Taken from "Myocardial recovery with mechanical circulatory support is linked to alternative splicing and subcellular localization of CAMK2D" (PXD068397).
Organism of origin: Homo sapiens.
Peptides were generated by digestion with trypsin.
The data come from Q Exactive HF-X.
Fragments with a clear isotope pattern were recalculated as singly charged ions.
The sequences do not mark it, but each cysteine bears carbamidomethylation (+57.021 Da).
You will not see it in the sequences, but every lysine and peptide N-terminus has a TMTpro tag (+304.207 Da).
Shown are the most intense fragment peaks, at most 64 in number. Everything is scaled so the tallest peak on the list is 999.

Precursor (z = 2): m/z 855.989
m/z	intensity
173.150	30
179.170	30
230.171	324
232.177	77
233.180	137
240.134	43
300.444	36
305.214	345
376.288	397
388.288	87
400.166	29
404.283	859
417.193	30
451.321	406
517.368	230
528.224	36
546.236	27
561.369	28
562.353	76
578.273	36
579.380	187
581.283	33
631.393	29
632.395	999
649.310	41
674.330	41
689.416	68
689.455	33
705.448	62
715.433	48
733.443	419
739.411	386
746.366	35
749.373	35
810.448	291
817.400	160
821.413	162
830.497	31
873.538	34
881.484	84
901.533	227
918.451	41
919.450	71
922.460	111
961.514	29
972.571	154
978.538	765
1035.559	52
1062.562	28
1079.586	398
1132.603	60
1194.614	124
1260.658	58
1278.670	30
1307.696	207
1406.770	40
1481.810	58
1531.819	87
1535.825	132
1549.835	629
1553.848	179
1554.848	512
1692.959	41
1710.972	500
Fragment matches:
451.321  y1 +K
579.380  y2 +Q
739.411  y3 +C
810.448  y4 +A
881.484  y5 +A
978.538  y6 +P
1079.586  y7 +T
1194.614  y8 +D
1307.696  y9 +L
404.283  b1 +V
517.368  b2 +L
632.395  b3 +D
733.443  b4 +T
830.497  b5 +P
901.533  b6 +A
972.571  b7 +A
1132.603  b8 +C
1260.658  b9 +Q
561.369  y2-H2O
562.353  y2-NH3
961.514  y6-NH3
1062.562  y7-NH3
715.433  b4-H2O
376.288  a1
705.448  a4
873.538  a6
1710.972  prec
240.134  internal PAA
400.166  internal PAAC
528.224  internal PAACQ
305.214  tag ion
Putative peptide: VLDTPAACQK
Assignment confidence: 0.99
PTMs: only the fixed ones
Bonds covered: 9 of 9
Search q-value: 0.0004
Protein match: Titin (TTN, Q8WZ42)
Position in protein: 28289-28298
Protein's organism: Homo sapiens
Order taken from the database: none